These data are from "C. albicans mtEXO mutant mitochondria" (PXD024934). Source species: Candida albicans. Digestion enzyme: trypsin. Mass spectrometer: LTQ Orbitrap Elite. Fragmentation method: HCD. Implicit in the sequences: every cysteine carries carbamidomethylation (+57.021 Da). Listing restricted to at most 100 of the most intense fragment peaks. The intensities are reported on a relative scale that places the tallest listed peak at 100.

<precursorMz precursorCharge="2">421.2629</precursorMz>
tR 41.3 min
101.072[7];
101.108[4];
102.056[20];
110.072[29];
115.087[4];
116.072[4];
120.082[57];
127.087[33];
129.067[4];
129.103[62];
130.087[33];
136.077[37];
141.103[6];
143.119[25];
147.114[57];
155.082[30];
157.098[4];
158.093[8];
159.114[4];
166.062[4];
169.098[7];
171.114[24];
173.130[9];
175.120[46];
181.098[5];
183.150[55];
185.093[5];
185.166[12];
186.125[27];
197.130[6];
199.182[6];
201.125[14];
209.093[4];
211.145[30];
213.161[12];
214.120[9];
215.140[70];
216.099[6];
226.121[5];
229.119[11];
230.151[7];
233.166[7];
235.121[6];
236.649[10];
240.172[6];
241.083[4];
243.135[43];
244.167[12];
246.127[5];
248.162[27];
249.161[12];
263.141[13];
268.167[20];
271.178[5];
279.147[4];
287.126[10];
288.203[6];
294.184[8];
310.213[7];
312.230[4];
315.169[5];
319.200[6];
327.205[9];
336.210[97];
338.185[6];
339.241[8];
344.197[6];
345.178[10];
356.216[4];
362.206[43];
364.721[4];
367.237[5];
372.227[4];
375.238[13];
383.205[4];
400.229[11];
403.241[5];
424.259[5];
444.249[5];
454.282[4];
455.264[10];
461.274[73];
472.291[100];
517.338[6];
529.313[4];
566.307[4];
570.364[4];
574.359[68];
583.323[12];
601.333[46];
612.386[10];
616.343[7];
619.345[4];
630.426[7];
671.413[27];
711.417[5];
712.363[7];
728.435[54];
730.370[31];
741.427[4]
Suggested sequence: LGPLVNTK
Chance of being right: 99%
Molecular formula: C38H68N10O11
Calculated monoisotopic mass: 840.5069 Da
Share of listed intensity explained: 39%
Bonds covered: 7 of 7
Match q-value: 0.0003
Neutral mass: 840.511 Da
Order taken from the database: none
Marked peaks: 147.114 [y1 +K], 248.162 [y2 +T], 362.206 [y3 +N], 461.274 [y4 +V], 574.359 [y5 +L], 671.413 [y6 +P], 336.210 [y6++], 728.435 [y7 +G], 364.721 [y7++], 171.114 [b2 +LG], 268.167 [b3 +P], 129.103 [y1-H2O], 130.087 [y1-NH3], 230.151 [y2-H2O], 344.197 [y3-H2O], 345.178 [y3-NH3], 444.249 [y4-NH3], 327.205 [y6-H2O++], 143.119 [a2], 240.172 [a3], 310.213 [internal-PLV], 315.169 [internal-VNT], 367.237 [internal-GPLV], 424.259 [internal-PLVN], 101.108 [imm K]